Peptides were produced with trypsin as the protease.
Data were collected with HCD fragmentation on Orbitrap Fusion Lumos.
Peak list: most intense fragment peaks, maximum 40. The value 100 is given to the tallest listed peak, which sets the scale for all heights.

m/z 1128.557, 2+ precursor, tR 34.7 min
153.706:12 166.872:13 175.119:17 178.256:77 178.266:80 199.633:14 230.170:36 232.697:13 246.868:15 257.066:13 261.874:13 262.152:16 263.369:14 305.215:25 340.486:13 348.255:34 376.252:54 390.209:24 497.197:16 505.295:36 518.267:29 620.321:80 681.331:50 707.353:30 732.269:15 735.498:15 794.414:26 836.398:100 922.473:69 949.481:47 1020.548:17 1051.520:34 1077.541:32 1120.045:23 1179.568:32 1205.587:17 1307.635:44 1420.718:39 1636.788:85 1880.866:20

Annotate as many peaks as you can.
175.119 → y1 +R
262.152 → y2 +S
390.209 → y3 +Q
518.267 → y4 +Q
681.331 → y5 +Y
794.414 → y6 +I
922.473 → y7 +Q
1051.520 → y8 +E
1179.568 → y9 +Q
1307.635 → y10 +Q
1420.718 → y11 +I
1636.788 → y13 +SE
1880.866 → y15 +ED
376.252 → b1 +(+304.21)-A
505.295 → b2 +E
620.321 → b3 +D
707.353 → b4 +S
836.398 → b5 +E
949.481 → b6 +I
1077.541 → b7 +Q
1205.587 → b8 +Q
348.255 → a1
1120.045 → precursor-NH3++
305.215 → intact tag

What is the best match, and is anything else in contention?
(+304.21)-AEDSEIQQEQIYQQSR
Posterior probability: 99%

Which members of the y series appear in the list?
y1, y2, y3, y4, y5, y6, y7, y8, y9, y10, y11, y13 and y15.